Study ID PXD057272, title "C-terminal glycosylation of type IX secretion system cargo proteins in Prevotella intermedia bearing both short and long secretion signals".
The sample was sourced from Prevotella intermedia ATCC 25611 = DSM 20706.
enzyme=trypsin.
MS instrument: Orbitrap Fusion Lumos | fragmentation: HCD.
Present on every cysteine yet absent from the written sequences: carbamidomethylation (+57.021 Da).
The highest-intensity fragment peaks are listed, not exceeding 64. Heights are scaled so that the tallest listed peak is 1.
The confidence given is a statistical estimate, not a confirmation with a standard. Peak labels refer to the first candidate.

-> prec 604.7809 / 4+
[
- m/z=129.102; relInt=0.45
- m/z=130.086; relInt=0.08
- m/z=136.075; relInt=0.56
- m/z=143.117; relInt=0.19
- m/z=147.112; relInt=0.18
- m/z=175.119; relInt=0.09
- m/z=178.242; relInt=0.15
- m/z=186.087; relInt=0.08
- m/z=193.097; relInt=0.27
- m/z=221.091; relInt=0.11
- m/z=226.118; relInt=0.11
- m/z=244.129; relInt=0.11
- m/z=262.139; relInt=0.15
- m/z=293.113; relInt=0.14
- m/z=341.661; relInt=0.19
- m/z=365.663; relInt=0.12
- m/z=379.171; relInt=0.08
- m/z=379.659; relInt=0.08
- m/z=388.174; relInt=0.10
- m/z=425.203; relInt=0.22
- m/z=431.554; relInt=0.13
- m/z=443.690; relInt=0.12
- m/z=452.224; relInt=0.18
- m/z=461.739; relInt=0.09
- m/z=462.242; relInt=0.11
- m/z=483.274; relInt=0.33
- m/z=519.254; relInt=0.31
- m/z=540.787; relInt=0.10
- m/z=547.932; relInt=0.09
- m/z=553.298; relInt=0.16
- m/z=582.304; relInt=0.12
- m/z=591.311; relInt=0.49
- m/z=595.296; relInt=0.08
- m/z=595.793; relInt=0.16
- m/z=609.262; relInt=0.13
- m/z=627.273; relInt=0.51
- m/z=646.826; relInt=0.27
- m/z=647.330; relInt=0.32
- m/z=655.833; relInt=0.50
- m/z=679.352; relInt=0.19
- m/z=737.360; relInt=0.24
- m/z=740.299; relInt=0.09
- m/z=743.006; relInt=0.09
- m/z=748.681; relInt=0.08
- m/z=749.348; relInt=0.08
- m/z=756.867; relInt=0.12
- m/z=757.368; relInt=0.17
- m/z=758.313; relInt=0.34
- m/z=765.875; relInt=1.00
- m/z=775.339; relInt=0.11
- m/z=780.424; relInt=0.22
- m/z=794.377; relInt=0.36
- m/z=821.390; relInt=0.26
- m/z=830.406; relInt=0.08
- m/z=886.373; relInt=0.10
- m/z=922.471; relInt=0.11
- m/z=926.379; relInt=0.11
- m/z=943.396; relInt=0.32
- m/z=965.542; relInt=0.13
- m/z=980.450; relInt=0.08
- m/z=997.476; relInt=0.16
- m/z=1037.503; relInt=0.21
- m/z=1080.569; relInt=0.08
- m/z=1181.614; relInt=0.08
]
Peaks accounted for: 129.10 y1-H2O, 130.09 y1-NH3, 136.08 imm. Y, 147.11 y1, 186.09 int(QG), 193.10 int(GY-CO), 221.09 int(GY), 244.13 y2-H2O, 262.14 y2, 293.11 int(YE), 379.17 b4-H2O, 379.66 b7^2+, 425.20 y3, 443.69 b8^2+, 483.27 y9^2+, 540.79 y10^2+, 553.30 y4, 582.30 y11-H2O^2+, 591.31 y11^2+, 609.26 b6-H2O, 627.27 b6, 646.83 y12-H2O^2+, 647.33 y12-H2O^2+ isotope, 655.83 y12^2+, 737.36 y13^2+, 740.30 b7-H2O, 748.68 y20^3+, 756.87 y14-H2O^2+, 757.37 y14-NH3^2+, 758.31 b7, 765.88 y14^2+, 780.42 y7, 821.39 y15-NH3^2+, 886.37 b8, 943.40 b9, 965.54 y9, 1080.57 y10, 1181.61 y11
Peptide: ATSHTEMQGYETDGKGGIKYDK, 0.99
Modifications: none
Formula: C102H158N28O38S
Theoretical neutral mass: 2415.1013 Da
Mass error: -2.8 ppm
Share of listed intensity explained: 71%
Cleavages seen: 14 of 21
Organism: Prevotella intermedia
Precursor neutral mass: 2415.094 Da
Probably co-isolated: GIDKDNIYNR/2 at m/z 604.30, with 175.12 y1, 452.22 y3, 679.35 y5, 794.38 y6, 922.47 y7, 1037.50 y8